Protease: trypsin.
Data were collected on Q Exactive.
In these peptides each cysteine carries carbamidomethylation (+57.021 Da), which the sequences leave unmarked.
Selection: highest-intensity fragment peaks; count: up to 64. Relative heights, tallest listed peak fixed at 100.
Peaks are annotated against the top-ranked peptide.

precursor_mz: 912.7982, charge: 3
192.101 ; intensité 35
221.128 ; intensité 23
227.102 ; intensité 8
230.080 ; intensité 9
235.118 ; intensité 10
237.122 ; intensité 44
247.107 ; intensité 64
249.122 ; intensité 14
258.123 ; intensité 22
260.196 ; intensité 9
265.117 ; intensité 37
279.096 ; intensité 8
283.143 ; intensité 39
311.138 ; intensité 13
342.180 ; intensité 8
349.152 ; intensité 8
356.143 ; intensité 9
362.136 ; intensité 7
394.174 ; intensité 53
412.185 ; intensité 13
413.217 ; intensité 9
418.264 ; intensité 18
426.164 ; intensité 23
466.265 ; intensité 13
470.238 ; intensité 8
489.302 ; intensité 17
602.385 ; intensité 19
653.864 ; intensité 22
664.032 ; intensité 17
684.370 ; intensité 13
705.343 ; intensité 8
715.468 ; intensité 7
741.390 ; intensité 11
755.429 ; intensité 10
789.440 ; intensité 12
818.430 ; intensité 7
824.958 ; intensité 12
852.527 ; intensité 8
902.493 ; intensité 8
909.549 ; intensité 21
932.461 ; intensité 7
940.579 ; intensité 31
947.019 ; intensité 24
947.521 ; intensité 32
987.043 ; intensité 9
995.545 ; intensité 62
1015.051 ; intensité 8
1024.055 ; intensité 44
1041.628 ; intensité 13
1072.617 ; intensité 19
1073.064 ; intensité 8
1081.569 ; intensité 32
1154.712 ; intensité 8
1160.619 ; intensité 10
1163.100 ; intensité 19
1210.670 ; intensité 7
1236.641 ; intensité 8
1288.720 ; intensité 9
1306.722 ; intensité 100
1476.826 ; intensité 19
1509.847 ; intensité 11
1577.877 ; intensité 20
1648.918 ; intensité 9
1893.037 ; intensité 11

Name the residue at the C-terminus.
Lysine, symbol K.

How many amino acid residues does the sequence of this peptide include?
The peptide has 25 residues.

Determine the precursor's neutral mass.
First m/z − 1.00728, then × 3: 2735.373 Da.

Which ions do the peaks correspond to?
- 1306.722: y12
- 247.107: b2-H2O
- 995.545: y19^2
- 394.174: b3-H2O
- 237.122: a2
- 1024.055: y20^2
- 283.143: int FY-CO
- 265.117: b2
- 1081.569: y21^2
- 947.521: y18^2+i
- 947.019: y18^2
- 221.128: int TF-CO
- 426.164: int FYD
- 653.864: y12^2
- 909.549: y9
- 1577.877: y15
- 1476.826: y14
- 602.385: y6
- 1163.100: y22^2
- 1072.617: y10
- 418.264: y4
- 489.302: y5
- 249.122: int TF
- 412.185: b3
- 311.138: int FY
- 824.958: y16^2
- 789.440: y15^2
- 1893.037: y18
- 235.118: int PH
- 1648.918: y16
- 1288.720: y12-H2O
- 260.196: y2
- 413.217: int PPFA
- 279.096: int YD
- 1236.641: y23^2
- 852.527: y8
- 342.180: int PPF
- 705.343: int PHYGHI
- 1073.064: y21-NH3^2
- 1015.051: y20-H2O^2
- 715.468: y7

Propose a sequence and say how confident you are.
YTFYDGPPFATGLPHYGHILAGTIK
ID confidence: 0.99

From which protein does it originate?
Isoleucine--tRNA ligase, cytoplasmic (IARS1, A0A671U5C9), residues 67 to 91.

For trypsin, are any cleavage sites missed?
None were missed.